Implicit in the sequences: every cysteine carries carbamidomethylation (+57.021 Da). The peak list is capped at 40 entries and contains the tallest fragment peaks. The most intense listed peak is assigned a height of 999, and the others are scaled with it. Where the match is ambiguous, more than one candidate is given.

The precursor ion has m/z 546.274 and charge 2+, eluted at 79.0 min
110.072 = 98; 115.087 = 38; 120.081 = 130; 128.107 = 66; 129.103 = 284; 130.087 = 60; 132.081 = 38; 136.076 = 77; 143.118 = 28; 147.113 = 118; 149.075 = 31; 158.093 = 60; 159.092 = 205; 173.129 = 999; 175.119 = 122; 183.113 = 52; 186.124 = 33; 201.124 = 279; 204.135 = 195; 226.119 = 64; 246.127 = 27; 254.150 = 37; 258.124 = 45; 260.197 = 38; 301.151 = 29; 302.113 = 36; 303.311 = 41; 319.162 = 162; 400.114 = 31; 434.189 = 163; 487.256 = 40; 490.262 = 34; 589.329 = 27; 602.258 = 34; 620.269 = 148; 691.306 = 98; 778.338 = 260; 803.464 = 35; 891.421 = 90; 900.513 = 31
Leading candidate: SIISAWDDGK
Assignment confidence: 0.99
Theoretical neutral mass: 1090.5295 Da
Share of listed intensity explained: 75%
From protein: Cilia- and flagella-associated protein 52 (Cfap52, Q5F201)
Measured neutral mass: 1090.533 Da
Order not shown by the fragments: S1-I2
Labelled peaks:
y1	147.113
y2	204.135
y3	319.162
y4	434.189
y5	620.269
y6	691.306
y7	778.338
y8	891.421
b2	201.124
y1-H2O	129.103
y1-NH3	130.087
y2-H2O	186.124
y3-H2O	301.151
y5-H2O	602.258
b2-H2O	183.113
a2	173.129
AW internal	258.124
WD internal	302.113
immonium W	159.092

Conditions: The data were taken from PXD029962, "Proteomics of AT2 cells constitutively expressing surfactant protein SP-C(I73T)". Species sampled: Mus musculus. Experimental condition: strain: C57BL/6J; material: isolated lung alveolar type 2 cells; genotype: Sftpc I73T knock-in (I73T/CreERT). Proteins were digested with trypsin. MS instrument: Q Exactive HF | fragmentation: HCD.